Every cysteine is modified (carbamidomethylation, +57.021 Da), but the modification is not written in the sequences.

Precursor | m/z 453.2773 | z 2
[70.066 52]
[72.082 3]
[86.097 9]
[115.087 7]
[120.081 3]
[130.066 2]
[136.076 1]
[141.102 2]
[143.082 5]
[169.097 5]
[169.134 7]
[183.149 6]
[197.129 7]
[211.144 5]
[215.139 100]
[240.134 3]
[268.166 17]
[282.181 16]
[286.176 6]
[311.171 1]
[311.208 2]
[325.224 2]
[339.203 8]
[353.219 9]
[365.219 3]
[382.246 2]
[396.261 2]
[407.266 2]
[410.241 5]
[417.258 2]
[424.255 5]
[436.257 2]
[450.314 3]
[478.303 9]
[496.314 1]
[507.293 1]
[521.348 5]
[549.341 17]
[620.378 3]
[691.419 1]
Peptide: AAPVAPIAPV
P(correct): 0.99
Mods: none | Elemental formula: C43H72N10O11 | Precursor error: +2.0 ppm | Bond coverage: 7 of 9 | Protein's organism: Drosophila melanogaster | Neutral mass: 904.540 Da | Specificity: one end was not made by the enzyme | Order not shown by the fragments: P9-V10
Assignments:
215.14 y2 +PV
286.18 y3 +A
496.31 y5 +PI
143.08 b2 +AA
240.13 b3 +P
339.20 b4 +V
410.24 b5 +A
507.29 b6 +P
620.38 b7 +I
691.42 b8 +A
197.13 y2-H2O
268.17 y3-H2O
115.09 a2
311.21 a4
382.25 a5
141.10 int. AP-CO
169.10 int. AP
183.15 int. PI-CO
211.14 int. PI
282.18 int. API
353.22 int. APIA
365.22 int. PVAP
478.30 int. PVAPI
549.34 int. PVAPIA
70.07 immonium P
72.08 immonium V
86.10 immonium L/I

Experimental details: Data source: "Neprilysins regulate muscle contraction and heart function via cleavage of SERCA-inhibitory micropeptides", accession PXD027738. Organism(s): Drosophila melanogaster. Larval homogenates in DDM lysis buffer; anti-GFP MicroBead pull-down; on-column reduction, alkylation and trypsin/LysC digestion; nano-RP C18 LC, 60 min gradient; Q Exactive Plus Orbitrap with HCD; label-free quantification. The sample: material: third instar larvae; genotype: mef2-Gal4 > UAS-Nep4A::roGFP (muscle overexpression of GFP-tagged Nep4); treatment: bait: Nep4A::roGFP; extract: anti-GFP pull-down, on-bead tryptic digest. Proteolytic enzyme: trypsin.